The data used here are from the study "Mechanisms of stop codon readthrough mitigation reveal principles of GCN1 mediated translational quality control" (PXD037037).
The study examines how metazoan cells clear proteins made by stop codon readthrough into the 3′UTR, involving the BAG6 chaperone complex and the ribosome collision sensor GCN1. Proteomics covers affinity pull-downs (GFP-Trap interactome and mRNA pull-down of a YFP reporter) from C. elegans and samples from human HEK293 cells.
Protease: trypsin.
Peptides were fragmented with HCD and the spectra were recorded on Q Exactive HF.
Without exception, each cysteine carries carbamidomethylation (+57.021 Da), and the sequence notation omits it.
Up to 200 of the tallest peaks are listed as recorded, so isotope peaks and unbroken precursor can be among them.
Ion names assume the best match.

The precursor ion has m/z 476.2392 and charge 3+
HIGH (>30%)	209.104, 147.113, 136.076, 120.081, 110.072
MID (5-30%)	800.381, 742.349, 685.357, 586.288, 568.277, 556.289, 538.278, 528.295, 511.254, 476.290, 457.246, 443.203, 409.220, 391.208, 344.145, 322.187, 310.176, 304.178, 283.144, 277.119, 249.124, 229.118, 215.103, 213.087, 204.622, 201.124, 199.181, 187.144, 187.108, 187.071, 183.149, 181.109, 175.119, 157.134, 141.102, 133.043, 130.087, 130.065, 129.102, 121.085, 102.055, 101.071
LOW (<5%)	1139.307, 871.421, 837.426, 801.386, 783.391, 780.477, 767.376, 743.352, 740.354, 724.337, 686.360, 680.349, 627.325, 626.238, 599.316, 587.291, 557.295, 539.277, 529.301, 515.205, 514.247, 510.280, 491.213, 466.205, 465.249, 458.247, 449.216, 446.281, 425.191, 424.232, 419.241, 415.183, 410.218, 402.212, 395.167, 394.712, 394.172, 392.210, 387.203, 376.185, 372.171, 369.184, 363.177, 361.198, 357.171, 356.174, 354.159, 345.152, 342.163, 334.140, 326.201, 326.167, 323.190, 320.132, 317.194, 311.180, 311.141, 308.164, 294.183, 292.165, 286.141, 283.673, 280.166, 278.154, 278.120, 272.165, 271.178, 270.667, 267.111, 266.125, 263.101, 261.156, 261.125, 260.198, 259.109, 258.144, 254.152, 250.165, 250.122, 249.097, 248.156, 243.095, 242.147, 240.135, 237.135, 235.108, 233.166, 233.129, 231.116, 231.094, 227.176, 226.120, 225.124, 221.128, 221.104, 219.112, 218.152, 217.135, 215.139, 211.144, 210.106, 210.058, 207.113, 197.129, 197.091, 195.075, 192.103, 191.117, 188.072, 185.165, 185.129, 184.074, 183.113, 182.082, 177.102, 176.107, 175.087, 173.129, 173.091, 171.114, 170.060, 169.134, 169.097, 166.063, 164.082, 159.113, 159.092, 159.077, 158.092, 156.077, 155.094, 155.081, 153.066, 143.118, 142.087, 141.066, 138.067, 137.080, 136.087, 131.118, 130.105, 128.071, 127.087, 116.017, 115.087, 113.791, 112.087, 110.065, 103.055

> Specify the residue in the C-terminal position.
K, that is, lysine.

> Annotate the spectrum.
- 147.113: y(1)+ +K
- 310.176: y(2)+ +Y
- 457.246: y(3)+ +F
- 586.288: y(4)+ +E
- 685.357: y(5)+ +V
- 800.381: y(6)+ +D
- 871.421: y(7)+ +A
- 209.104: b(2)+ +HA
- 322.187: b(3)+ +I
- 409.220: b(4)+ +S
- 556.289: b(5)+ +F
- 627.325: b(6)+ +A
- 742.349: b(7)+ +D
- 129.102: y(1)-H2O+
- 130.087: y(1)-NH3+
- 292.165: y(2)-H2O+
- 568.277: y(4)-H2O+
- 304.178: b(3)-H2O+
- 391.208: b(4)-H2O+
- 538.278: b(5)-H2O+
- 724.337: b(7)-H2O+
- 181.109: a(2)+
- 528.295: a(5)+
- 157.134: internal AI-CO
- 159.077: internal AD-CO
- 173.129: internal IS-CO
- 183.113: internal IS-H2O
- 185.129: internal AI
- 187.071: internal AD
- 187.108: internal DV-CO
- 191.117: internal FA-CO
- 201.124: internal IS
- 207.113: internal SF-CO
- 215.103: internal DV
- 219.112: internal FA
- 229.118: internal VE
- 235.108: internal SF
- 249.124: internal EF-CO
- 259.109: internal EF-H2O
- 277.119: internal EF
- 283.144: internal FY-CO
- 286.141: internal ADV
- 311.141: internal FY
- 334.140: internal FAD
- 344.145: internal DVE
- 376.185: internal VEF
- 415.183: internal ADVE
- 491.213: internal DVEF
- 102.055: imm. E
- 110.072: imm. H
- 120.081: imm. F
- 136.076: imm. Y
- 121.085: imm. F M+1
- 130.105: y(1)-H2O+ M+1
- 137.080: imm. Y M+1
- 188.072: internal AD M+1
- 210.106: b(2)+ M+1
- 278.120: internal EF M+1
- 311.180: y(2)+ M+1
- 323.190: b(3)+ M+1
- 345.152: internal DVE M+1
- 392.210: b(4)-H2O+ M+1
- 458.247: y(3)+ M+1
- 529.301: a(5)+ M+1
- 539.277: b(5)-H2O+ M+1
- 557.295: b(5)+ M+1
- 587.291: y(4)+ M+1
- 686.360: y(5)+ M+1
- 743.352: b(7)+ M+1
- 801.386: y(6)+ M+1

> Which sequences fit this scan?
HAISFADVEFYK [very strong, 99%]

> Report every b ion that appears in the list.
b2, b3, b4, b5, b6 and b7.

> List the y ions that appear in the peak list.
y1, y2, y3, y4, y5, y6 and y7.